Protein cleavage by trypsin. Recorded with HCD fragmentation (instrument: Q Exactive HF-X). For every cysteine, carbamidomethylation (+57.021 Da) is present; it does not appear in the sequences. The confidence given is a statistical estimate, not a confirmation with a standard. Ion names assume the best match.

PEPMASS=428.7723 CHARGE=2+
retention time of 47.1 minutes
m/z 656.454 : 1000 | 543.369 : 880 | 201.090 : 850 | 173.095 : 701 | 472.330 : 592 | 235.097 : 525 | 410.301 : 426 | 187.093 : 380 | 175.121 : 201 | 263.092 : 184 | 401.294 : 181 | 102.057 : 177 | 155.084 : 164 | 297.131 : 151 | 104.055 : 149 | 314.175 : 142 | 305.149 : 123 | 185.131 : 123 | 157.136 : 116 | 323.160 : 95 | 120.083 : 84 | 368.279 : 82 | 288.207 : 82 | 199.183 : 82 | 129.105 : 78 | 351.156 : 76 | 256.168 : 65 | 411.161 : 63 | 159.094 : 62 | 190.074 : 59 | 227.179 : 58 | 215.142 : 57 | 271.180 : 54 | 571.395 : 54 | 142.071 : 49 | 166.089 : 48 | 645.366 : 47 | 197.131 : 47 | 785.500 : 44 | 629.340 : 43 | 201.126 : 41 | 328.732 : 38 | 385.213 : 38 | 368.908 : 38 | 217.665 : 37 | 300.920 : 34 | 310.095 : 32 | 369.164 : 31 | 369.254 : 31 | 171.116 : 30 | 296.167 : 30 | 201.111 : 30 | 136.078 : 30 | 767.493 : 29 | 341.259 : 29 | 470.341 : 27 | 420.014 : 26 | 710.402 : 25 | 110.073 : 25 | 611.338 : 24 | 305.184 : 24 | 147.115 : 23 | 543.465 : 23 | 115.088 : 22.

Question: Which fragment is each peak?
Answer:
* 102.057 = imm E
* 157.136 = int. LA-CO
* 173.095 = a_2
* 175.121 = y_1
* 185.131 = int. LA
* 199.183 = int. LI-CO
* 201.090 = b_2
* 227.179 = int. LI
* 256.168 = int. LAA
* 271.180 = y_2-NH3
* 288.207 = y_2
* 296.167 = b_3-H2O
* 314.175 = b_3
* 328.732 = y_6^2
* 369.254 = int. LAAL
* 385.213 = b_4
* 401.294 = y_3
* 472.330 = y_4
* 543.369 = y_5
* 656.454 = y_6
* 767.493 = y_7-H2O
* 785.500 = y_7

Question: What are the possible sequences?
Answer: AELAALIR 99%